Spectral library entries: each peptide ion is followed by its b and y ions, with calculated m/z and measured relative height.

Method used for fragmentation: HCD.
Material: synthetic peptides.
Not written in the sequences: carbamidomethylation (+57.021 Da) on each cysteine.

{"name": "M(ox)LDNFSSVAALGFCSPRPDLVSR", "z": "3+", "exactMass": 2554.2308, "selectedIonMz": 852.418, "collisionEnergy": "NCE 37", "Mz": [175.119, 261.127, 376.154, 470.272, 474.303, 490.197, 686.383, 695.848, 752.390, 787.909, 823.428, 872.962, 916.478, 959.994, 1090.549, 1148.063], "height": [0.602, 0.473, 0.215, 0.108, 1.000, 0.215, 0.108, 0.323, 0.151, 0.409, 0.699, 0.312, 0.441, 0.968, 0.247, 0.108], "annotation": ["y1", "b2", "b3", "y8++", "y4", "b4", "y6", "y12++", "y13++", "y14++", "y15++", "y16++", "y17++", "y18++", "y20++", "y21++"]}

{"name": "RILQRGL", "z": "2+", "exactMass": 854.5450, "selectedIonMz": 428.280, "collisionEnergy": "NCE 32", "Mz": [132.102, 189.123, 270.192, 334.222, 345.224, 362.732, 383.277, 473.283, 511.335, 586.367, 699.451], "height": [0.330, 0.360, 0.230, 0.670, 0.090, 0.130, 0.570, 0.290, 0.660, 1.000, 0.820], "annotation": ["y1", "y2", "b2", "b5++", "y3", "b6++", "b3", "y4", "b4", "y5", "y6"]}

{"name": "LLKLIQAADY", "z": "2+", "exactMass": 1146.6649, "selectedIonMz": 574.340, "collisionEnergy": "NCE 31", "Mz": [182.081, 227.175, 297.108, 355.270, 368.145, 390.771, 439.182, 468.354, 483.803, 567.241, 581.438, 680.325, 709.497, 780.534, 851.571, 921.504, 966.598, 1034.588], "height": [0.910, 0.270, 1.000, 0.150, 0.100, 0.090, 0.060, 0.290, 0.030, 0.080, 0.180, 0.010, 0.110, 0.130, 0.120, 0.200, 0.170, 0.060], "annotation": ["y1", "b2", "y2", "b3", "y3", "b7++", "y4", "b4", "b9++", "y5", "b5", "y6", "b6", "b7", "b8", "y8", "b9", "y9"]}

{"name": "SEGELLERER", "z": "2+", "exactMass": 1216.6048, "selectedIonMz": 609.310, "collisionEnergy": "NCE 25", "Mz": [175.119, 217.082, 274.103, 304.162, 351.698, 403.146, 408.240, 460.263, 472.762, 501.272, 516.230, 629.314, 758.357, 1001.537, 1043.500], "height": [0.330, 0.100, 0.030, 0.020, 0.020, 0.070, 0.230, 0.150, 0.020, 1.000, 0.060, 0.030, 0.060, 0.030, 0.330], "annotation": ["y1", "b2", "b3", "y2", "y5++", "b4", "y6++", "y3", "y7++", "y8++", "b5", "b6", "b7", "y8", "b9"]}

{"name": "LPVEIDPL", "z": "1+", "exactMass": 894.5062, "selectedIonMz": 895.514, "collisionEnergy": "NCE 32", "Mz": [211.144, 229.155, 310.213, 344.182, 439.255, 552.339, 586.308, 667.366, 782.429], "height": [0.270, 0.320, 0.230, 0.110, 1.000, 0.180, 0.030, 0.840, 0.040], "annotation": ["b2", "y2", "b3", "y3", "b4", "b5", "y5", "b6", "y7"]}

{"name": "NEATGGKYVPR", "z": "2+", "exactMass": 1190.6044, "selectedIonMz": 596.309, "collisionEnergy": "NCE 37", "Mz": [175.119, 244.093, 272.172, 315.130, 331.703, 360.214, 371.240, 388.724, 416.178, 439.248, 474.767, 534.303, 539.288, 662.398, 719.420, 776.441, 821.379, 877.489, 920.447, 948.526, 1077.569], "height": [0.120, 0.810, 0.440, 0.320, 0.030, 0.040, 0.160, 0.150, 0.030, 0.250, 0.240, 0.510, 0.070, 0.120, 0.280, 0.930, 0.030, 1.000, 0.020, 0.850, 0.030], "annotation": ["y1", "b2", "y2", "b3", "y5++", "y6++", "y3", "y7++", "b4", "y8++", "y9++", "y4", "y10++", "y5", "y6", "y7", "b8", "y8", "b9", "y9", "y10"]}

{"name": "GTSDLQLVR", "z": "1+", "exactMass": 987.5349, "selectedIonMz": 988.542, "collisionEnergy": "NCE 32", "Mz": [175.119, 274.187, 361.135, 387.271, 474.219, 515.330, 602.278, 628.414, 715.362, 814.430], "height": [0.660, 0.040, 0.090, 0.040, 0.150, 0.050, 0.090, 1.000, 0.080, 0.040], "annotation": ["y1", "y2", "b4", "y3", "b5", "y4", "b6", "y5", "b7", "b8"]}

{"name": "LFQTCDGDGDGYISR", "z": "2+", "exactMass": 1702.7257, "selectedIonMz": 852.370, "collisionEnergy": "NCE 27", "Mz": [175.119, 261.160, 262.151, 375.235, 389.218, 490.266, 538.298, 595.320, 607.741, 650.297, 658.265, 710.347, 722.294, 765.324, 767.368, 795.828, 822.345, 882.395, 937.372, 939.417, 1054.444, 1109.420, 1214.474, 1315.522, 1329.505, 1442.589, 1443.580], "height": [0.100, 0.360, 0.460, 0.280, 0.450, 0.240, 0.050, 0.420, 0.100, 0.080, 0.060, 0.100, 0.460, 0.090, 0.470, 0.170, 0.020, 0.210, 0.080, 0.600, 0.740, 0.020, 0.670, 1.000, 0.020, 0.020, 0.160], "annotation": ["y1", "b2", "y2", "y3", "b3", "b4", "y4", "y5", "y11++", "b5", "y12++", "y6", "y13++", "b6", "y7", "y14++", "b7", "y8", "b8", "y9", "y10", "b10", "y11", "y12", "b12", "b13", "y13"]}

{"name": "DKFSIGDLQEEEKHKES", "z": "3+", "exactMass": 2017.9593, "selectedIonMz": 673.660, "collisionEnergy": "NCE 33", "Mz": [106.050, 244.129, 250.627, 314.674, 363.187, 379.196, 382.185, 391.198, 438.727, 443.717, 478.230, 500.246, 508.238, 567.277, 572.267, 591.314, 628.341, 628.810, 648.335, 686.323, 714.834, 757.384, 763.362, 771.376, 814.892, 876.446, 886.427, 888.426, 892.944, 1004.505, 1015.469, 1133.547, 1143.528, 1256.612, 1371.639, 1428.660], "height": [0.077, 0.910, 0.013, 0.051, 0.500, 0.038, 0.038, 0.692, 0.026, 0.038, 0.179, 0.461, 0.038, 0.026, 0.077, 0.141, 0.205, 0.256, 0.077, 0.103, 0.731, 0.154, 0.423, 0.667, 1.000, 0.115, 0.192, 0.961, 0.051, 0.051, 0.256, 0.026, 0.115, 0.064, 0.013, 0.051], "annotation": ["y1", "b2", "y4++", "y5++", "y3", "y6++", "b7++", "b3", "b8++", "y7++", "b4", "y4", "y8++", "b10++", "y9++", "b5", "y5", "y10++", "b6", "y11++", "y12++", "y6", "b7", "y13++", "y14++", "b8", "y7", "y15++", "b15++", "b9", "y8", "b10", "y9", "y10", "y11", "y12"]}

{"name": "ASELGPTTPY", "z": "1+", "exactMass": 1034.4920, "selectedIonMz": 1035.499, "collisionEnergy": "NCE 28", "Mz": [159.076, 279.134, 288.119, 380.182, 401.203, 458.225, 555.277, 578.282, 635.304, 656.325, 748.388, 757.373, 854.425, 877.430], "height": [0.027, 1.000, 0.173, 0.333, 0.120, 0.293, 0.067, 0.840, 0.533, 0.147, 0.120, 0.653, 0.013, 0.013], "annotation": ["b2", "y2", "b3", "y3", "b4", "b5", "b6", "y5", "y6", "b7", "y7", "b8", "b9", "y8"]}

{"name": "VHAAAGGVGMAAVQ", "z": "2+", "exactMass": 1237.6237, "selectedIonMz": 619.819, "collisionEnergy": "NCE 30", "Mz": [147.076, 237.135, 246.145, 308.172, 317.182, 360.693, 379.209, 388.219, 426.213, 450.246, 461.732, 497.250, 519.260, 564.289, 576.281, 663.357, 720.379, 851.419, 922.456, 993.493, 1092.562], "height": [1.000, 0.050, 0.390, 0.030, 0.040, 0.080, 0.030, 0.060, 0.260, 0.050, 0.450, 0.130, 0.020, 0.090, 0.020, 0.170, 0.270, 0.250, 0.250, 0.560, 0.230], "annotation": ["y1", "b2", "y2", "b3", "y3", "b9++", "b4", "y4", "b10++", "b5", "b11++", "b12++", "y5", "b7", "y6", "b8", "b9", "b10", "b11", "b12", "b13"]}